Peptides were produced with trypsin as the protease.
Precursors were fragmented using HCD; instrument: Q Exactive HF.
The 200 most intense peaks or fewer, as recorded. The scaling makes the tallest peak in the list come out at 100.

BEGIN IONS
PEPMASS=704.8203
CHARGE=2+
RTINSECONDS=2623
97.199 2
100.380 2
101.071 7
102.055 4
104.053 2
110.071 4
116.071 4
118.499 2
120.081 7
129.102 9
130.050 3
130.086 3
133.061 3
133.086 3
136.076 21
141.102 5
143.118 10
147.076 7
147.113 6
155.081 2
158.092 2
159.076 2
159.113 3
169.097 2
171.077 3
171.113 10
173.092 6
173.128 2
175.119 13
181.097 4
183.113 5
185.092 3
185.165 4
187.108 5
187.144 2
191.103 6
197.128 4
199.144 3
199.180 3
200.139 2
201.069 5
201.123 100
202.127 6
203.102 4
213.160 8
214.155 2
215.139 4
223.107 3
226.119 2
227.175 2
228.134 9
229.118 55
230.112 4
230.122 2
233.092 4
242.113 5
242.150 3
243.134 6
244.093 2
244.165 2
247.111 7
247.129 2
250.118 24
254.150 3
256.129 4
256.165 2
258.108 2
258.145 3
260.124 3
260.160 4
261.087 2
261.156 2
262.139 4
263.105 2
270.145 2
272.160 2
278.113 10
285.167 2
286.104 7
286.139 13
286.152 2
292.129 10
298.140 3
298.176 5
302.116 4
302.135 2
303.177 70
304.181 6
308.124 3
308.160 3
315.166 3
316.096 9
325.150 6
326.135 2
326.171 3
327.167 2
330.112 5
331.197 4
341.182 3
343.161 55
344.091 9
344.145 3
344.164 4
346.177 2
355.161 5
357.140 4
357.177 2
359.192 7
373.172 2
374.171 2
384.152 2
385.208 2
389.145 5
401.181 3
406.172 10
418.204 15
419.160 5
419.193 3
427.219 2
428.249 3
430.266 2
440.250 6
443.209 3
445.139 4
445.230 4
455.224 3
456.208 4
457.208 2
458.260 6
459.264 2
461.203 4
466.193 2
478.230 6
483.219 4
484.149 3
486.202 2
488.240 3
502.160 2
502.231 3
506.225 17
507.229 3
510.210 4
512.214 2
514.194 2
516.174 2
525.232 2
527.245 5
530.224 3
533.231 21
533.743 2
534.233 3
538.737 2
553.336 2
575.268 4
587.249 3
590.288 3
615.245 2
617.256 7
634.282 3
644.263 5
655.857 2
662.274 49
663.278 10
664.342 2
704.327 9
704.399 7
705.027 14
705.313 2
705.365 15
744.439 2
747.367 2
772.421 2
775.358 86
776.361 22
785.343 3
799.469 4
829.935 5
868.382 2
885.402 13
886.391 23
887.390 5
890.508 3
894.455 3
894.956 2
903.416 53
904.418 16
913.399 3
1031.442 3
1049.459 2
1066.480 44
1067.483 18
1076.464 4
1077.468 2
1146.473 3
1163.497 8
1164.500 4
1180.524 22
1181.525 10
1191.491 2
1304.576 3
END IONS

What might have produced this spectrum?
DLNYQLEDDQR, 0.99

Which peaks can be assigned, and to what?
a2 = 201.123; y6 = 775.358; y2 = 303.177; b2 = 229.118; b3 = 343.161; y7 = 903.416; y5 = 662.274; y8 = 1066.480; internal NY-CO = 250.118; y7-NH3 = 886.391; y9 = 1180.524; y6 M+1 = 776.361; imm Y = 136.076; y4 = 533.231; y8 M+1 = 1067.483; b4 = 506.225; y7 M+1 = 904.418; y3 = 418.204; y7-H2O = 885.402; y1 = 175.119; y5 M+1 = 663.278; internal NY = 278.113; y9 M+1 = 1181.525; internal YQ = 292.129; internal NYQ = 406.172; internal LN = 228.134; y9-NH3 = 1163.497; imm Q = 101.071; b5-NH3 = 617.256; internal LE = 243.134; a2 M+1 = 202.127; b3-H2O = 325.150; a4 = 478.230; y2 M+1 = 304.181; y5-H2O = 644.263; y7-NH3 M+1 = 887.390; imm E = 102.055; internal LE-CO = 215.139; y9-NH3 M+1 = 1164.500; b3 M+1 = 344.164; y7-H2O++ = 443.209; b5 = 634.282; a3 = 315.166; y3-NH3 = 401.181; y4 M+1 = 534.233; b4 M+1 = 507.229; internal QL = 242.150; y8-NH3++ = 525.232; internal DQ = 244.093; b3-NH3 = 326.135; internal QL-CO = 214.155; y2-H2O = 285.167; y8++ = 533.743; b2 M+1 = 230.122; y2-NH3 = 286.152; y8-NH3 = 1049.459; b6 = 747.367; internal LN-CO = 200.139; y1-NH3 = 158.092

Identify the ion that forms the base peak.
The peak at m/z 201.123 belongs to a2, i.e. the first 2 residues (DL), charge 1+, minus CO.